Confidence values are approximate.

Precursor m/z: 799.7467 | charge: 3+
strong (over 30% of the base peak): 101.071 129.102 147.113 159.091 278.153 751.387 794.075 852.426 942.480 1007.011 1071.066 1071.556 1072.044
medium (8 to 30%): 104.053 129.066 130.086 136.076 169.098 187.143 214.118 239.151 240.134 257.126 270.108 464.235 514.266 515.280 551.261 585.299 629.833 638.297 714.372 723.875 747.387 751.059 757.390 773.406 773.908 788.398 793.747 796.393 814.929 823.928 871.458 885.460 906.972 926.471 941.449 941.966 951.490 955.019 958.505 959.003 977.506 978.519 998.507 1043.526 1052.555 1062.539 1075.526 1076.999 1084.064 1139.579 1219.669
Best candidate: GAQKEAAERFGISTVTISSWMK
Est. probability: 0.99
Modified residues: none
Formula: C105H169N29O33S
Monoisotopic mass: 2396.2158 Da
Backbone bonds with an ion: 16 of 21
Precursor neutral mass: 2396.218 Da
Residues the ladder does not order: G1-A2, E8-I12
Marked peaks: a2 101.071; M immonium 104.053; b2 129.066; y1-H2O 129.102; y1-NH3 130.086; y1 147.113; W immonium 159.091; b3 257.126; y2 278.153; y3 464.235; b5 514.266; y4 551.261; b6 585.299; b12 2+ 629.833; y5 638.297; y19 3+ 714.372; b14 2+ 723.875; y6 751.387; b15 2+ 773.406; b15 2+ M+1 773.908; parent-H2O 3+ 793.747; parent-NH3 3+ 794.075; b16-H2O 2+ 814.929; b16 2+ 823.928; y7 852.426; y15 2+ 871.458; y16 2+ 906.972; y17 2+ 942.480; y8 951.490; b19-H2O 2+ 958.505; b19-NH3 2+ 959.003; y18-NH3 2+ 998.507; y18 2+ 1007.011; y9 1052.555; y19-NH3 2+ 1062.539; y19 2+ 1071.066; y10 1139.579

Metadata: Sample: Akkermansia muciniphila ATCC BAA-835. Conditions of this sample: strain: MucT (ATCC BAA-835); material: cells; medium: basal medium; treatment: vehicle control; time: 12 h. Peptides were produced with trypsin as the protease. How were the spectra acquired? On Orbitrap Exploris 480, using HCD.